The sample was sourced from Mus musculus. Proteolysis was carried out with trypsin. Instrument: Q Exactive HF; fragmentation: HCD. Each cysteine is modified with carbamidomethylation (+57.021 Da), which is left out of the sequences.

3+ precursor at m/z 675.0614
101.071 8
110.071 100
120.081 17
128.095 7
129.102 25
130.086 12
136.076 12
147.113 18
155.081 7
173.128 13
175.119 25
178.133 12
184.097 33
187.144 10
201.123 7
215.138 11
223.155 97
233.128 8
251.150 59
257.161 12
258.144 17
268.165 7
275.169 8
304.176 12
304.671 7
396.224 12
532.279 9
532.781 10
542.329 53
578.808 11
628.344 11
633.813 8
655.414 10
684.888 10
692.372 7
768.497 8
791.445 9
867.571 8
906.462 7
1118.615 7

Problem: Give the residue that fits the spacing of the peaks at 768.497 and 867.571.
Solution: The spacing of 99.074 matches valine (V), whose residue mass is 99.068.

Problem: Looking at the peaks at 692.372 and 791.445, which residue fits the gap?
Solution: Here the gap is 99.073, a match for valine (V) with its residue mass of 99.068.

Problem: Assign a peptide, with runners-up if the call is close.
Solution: HIAAAVEVHK[Succinyl]VLLPGLQK
How sure: 0.90

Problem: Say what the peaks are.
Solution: 101.071 = imm. Q, 110.071 = imm. H, 129.102 = y1-18, 130.086 = y1-17, 147.113 = y1, 155.081 = internal-PG, 223.155 = a2, 251.150 = b2, 257.161 = y2-18, 258.144 = y2-17, 268.165 = internal-LPG, 275.169 = y2, 304.176 = b3-18, 396.224 = b8^2+, 542.329 = y5, 578.808 = b10^2+, 628.344 = b11^2+, 655.414 = y6, 684.888 = b12^2+, 692.372 = b7, 768.497 = y7, 791.445 = b8, 867.571 = y8

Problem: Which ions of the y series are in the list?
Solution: y1, y2, y5, y6, y7 and y8.